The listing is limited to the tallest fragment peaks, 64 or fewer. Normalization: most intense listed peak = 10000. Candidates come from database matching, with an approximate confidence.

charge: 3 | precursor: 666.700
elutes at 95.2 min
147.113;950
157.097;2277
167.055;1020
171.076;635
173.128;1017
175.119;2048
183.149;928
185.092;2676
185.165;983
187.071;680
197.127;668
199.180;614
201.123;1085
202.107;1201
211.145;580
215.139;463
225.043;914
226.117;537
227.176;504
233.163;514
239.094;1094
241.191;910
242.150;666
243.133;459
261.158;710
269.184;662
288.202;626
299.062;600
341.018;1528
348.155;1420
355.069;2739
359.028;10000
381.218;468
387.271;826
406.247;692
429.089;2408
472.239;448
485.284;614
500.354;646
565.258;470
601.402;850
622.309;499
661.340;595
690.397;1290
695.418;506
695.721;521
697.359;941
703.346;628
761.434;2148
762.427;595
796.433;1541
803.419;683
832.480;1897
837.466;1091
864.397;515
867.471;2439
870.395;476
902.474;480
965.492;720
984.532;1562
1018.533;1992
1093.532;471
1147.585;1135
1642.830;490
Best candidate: [Acetyl]-LIHFSGVALGEAC[Carbamidomethyl]TIVLR
Probability correct: 85%
Competing matches: something unlisted, 15%
Intensity explained: 24% | Backbone bonds with an ion: 12 of 17 | Protein match: T-complex protein 1 subunit beta (Cct2, P80314) | Observed mass: 1997.078 Da | Order not fixed by the main ion series: L1-I2, F4-G6, G10-A12
Labelled peaks: 175.119 (y1), 241.191 (a2), 242.150 (int. ALG), 269.184 (b2), 288.202 (y2), 381.218 (y6 2+), 387.271 (y3), 406.247 (b3), 500.354 (y4), 601.402 (y5), 697.359 (b6), 761.434 (y6), 796.433 (b7), 867.471 (b8), 1018.533 (y9)

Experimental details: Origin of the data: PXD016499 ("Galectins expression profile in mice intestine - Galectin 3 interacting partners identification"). Sampled organism(s): Mus musculus. The sample: strain: C57BL/6; material: jejunum enterocytes. For digestion, trypsin was used. Which fragmentation method? HCD.